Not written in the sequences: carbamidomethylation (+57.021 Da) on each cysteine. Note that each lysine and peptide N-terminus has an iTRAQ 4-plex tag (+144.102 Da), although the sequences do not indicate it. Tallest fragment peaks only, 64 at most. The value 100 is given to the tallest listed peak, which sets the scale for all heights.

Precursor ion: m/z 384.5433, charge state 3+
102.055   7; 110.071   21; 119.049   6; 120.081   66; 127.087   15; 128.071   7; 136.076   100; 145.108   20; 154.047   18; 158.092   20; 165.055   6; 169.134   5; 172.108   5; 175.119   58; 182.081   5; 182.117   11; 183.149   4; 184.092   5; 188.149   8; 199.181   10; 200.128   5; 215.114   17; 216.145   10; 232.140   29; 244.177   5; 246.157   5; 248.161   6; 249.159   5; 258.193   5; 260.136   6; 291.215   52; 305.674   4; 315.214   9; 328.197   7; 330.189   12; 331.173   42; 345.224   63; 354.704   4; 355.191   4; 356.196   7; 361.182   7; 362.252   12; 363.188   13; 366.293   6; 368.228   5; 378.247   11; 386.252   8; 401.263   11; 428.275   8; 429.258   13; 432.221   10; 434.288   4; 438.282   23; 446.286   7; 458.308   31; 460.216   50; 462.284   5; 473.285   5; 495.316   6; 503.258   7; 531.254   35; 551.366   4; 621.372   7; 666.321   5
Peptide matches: {"ADEAYLIGR": "99%"}
Mods: only the fixed ones
Elemental formula: C48[13C]3H82N13[15N]O16
Calculated mass: 1150.6104 Da
Error: -2.0 ppm
Residues the ladder does not order: none
Peak annotations: {"immonium Y": 136.08, "y3": 345.22, "y1": 175.12, "b3": 460.22, "b2": 331.17, "b4": 531.25, "y4": 458.31, "y2": 232.14, "tag ion": 145.11, "y1-NH3": 158.09, "y2-NH3": 215.11, "a3": 432.22, "b1": 216.15, "a1": 188.15, "immonium E": 102.06, "a4": 503.26, "y3-NH3": 328.20, "y5": 621.37}

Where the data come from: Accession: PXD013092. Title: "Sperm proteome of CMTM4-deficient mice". The sample was prepared from Mus musculus. Experimental condition: material: sperm; itraq mix: Cmtm4 knockout and wild type. The enzyme used for digestion was trypsin. Source instrument: Q Exactive.